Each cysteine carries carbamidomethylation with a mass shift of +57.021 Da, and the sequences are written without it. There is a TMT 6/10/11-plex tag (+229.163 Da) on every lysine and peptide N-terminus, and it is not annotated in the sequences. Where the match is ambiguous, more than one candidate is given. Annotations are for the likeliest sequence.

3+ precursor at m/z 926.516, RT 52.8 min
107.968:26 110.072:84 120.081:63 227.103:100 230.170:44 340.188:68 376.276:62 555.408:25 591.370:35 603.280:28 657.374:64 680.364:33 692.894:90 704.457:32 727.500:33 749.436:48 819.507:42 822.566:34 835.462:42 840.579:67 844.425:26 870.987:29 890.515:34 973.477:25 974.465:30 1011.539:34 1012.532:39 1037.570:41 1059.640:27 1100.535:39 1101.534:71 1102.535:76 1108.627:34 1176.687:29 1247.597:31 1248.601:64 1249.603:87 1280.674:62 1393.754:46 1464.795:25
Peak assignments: 692.89: b10++ | 110.07: imm. H | 657.37: b9++ | 120.08: imm. F | 376.28: y1 | 1280.67: y10 | 749.44: b11++ | 1393.75: y11 | 230.17: whole tag | 819.51: b5 | 835.46: b13++ | 1037.57: y7 | 591.37: y3 | 1108.63: y8 | 890.52: y6 | 704.46: y4 | 1176.69: b8 | 870.99: b14++ | 1464.80: y12
Proposed sequence: LYSLLQTQHALGDAFADLSQK - 99%
Modified residues: only the fixed ones; Elemental formula: C120[13C]8H203N29[15N]2O37; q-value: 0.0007; Source protein: Arfaptin-2 (Arfip2, Q6AY65); Residues: 154-174; Neutral mass: 2776.526 Da; Termini: one end was not made by the enzyme; Residues the ladder does not order: L1-L5, Q6-Q8, G12-D13, A16-D17, S19-Q20

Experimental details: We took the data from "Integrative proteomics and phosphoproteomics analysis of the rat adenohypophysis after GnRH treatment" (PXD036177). Taxon: Rattus norvegicus. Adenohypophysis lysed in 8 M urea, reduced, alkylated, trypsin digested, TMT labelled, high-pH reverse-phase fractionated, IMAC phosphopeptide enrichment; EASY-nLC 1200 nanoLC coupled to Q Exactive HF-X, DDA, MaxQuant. Recorded for this sample: material: adenohypophysis; multiplexed conditions: negative control and GnRH (gonadorelin) treated. The peptides come from proteins digested with trypsin. Dissociation method: HCD.